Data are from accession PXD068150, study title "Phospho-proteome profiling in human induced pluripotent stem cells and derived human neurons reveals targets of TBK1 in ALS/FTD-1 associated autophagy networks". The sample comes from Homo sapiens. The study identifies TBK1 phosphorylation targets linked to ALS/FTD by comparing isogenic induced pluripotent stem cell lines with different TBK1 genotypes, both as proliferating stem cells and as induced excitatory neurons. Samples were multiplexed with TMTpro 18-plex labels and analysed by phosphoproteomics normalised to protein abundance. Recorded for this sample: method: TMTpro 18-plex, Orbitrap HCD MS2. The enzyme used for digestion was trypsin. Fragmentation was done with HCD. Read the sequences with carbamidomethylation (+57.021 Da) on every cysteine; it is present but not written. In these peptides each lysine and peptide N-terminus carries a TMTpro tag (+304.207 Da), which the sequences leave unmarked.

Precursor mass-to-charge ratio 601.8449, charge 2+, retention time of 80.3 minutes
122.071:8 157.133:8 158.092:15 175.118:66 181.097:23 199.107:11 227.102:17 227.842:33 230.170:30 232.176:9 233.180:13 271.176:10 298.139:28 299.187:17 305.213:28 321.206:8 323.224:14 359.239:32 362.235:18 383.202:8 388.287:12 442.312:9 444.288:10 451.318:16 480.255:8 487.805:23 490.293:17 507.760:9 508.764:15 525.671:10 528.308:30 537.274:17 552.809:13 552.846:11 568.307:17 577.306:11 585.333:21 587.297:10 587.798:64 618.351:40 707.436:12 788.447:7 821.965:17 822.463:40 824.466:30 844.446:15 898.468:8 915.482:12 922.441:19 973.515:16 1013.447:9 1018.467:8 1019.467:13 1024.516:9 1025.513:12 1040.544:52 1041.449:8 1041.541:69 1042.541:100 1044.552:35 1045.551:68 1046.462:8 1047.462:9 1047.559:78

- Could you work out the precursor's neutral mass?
  1201.675 Da. Working: subtract the proton mass 1.00728 from the m/z, then multiply by 2.

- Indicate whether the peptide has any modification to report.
  No, nothing to report.

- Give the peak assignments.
  158.09 y1-17, 175.12 y1, 271.18 y2-17, 305.21 cleaved tag, 359.24 y3, 362.24 b1, 490.29 b2, 568.31 y5-17, 585.33 y5, 618.35 b3, 844.45 b5, 915.48 b6

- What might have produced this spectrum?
  GQQPEAIR
Confidence: secure, 99%

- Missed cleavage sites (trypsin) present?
  Missed cleavages: none.

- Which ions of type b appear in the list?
  b1, b2, b3, b5 and b6.